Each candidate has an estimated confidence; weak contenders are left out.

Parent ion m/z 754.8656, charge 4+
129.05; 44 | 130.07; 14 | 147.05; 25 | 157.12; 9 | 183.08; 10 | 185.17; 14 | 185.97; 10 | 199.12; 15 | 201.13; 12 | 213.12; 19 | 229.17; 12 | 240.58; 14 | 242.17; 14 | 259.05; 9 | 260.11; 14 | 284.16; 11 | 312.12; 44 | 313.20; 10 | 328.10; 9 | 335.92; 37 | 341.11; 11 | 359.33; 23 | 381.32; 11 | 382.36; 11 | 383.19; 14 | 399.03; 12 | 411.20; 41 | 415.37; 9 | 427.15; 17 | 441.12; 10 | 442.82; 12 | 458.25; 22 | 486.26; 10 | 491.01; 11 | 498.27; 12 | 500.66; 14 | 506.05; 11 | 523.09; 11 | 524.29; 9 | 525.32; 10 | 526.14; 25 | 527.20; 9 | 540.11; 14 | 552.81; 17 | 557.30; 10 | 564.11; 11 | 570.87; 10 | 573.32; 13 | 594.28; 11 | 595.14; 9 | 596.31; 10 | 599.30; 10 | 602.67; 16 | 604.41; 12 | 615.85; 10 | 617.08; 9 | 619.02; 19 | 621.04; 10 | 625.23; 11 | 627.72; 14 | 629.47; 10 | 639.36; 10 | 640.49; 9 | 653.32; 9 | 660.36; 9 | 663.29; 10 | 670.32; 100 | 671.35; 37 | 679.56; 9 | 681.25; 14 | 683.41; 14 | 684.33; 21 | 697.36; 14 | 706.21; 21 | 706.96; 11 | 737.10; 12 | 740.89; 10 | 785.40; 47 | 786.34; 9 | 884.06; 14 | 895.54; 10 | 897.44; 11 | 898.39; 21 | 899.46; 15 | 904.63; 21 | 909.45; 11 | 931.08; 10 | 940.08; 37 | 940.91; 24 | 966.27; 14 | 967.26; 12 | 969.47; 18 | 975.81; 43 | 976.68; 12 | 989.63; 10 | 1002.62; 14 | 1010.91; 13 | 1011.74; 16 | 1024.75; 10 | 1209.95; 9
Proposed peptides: {"IKEEVLS[+79.9663]ESETEAHQDAAALDPDVVIK": "fair", "IKEEVLSES[+79.9663]ETEAHQDAAALDPDVVIK": "speculative"}
From protein: Anaphase-promoting complex subunit 4 (Anapc4, Q91W96)
Position in protein: 771-797
Organism: Mus musculus
Annotation for the leading candidate: 129.05 y1-H2O, 147.05 y1, 242.17 b2, 260.11 y2, 335.92 y6^2, 359.33 y3, 458.25 y4, 573.32 y5, 599.30 b5, 653.32 y6-NH3, 663.29 b11^2, 670.32 y6, 671.35 y6 M+1, 684.33 a6, 785.40 y7, 786.34 y7 M+1, 898.39 y8, 899.46 y8 M+1, 940.08 b17-H3PO4^2, 969.47 y9, 975.81 b18-H3PO4^2, 1010.91 b19-H3PO4^2

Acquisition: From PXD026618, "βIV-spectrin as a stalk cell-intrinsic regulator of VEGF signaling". The sample was prepared from Mus musculus. Experimental condition: material: endothelial cells; extract: phosphopeptide enrichment, Fe-NTA. Run on Orbitrap Fusion Lumos. MS2 resolution: low (0.5 m/z tolerance).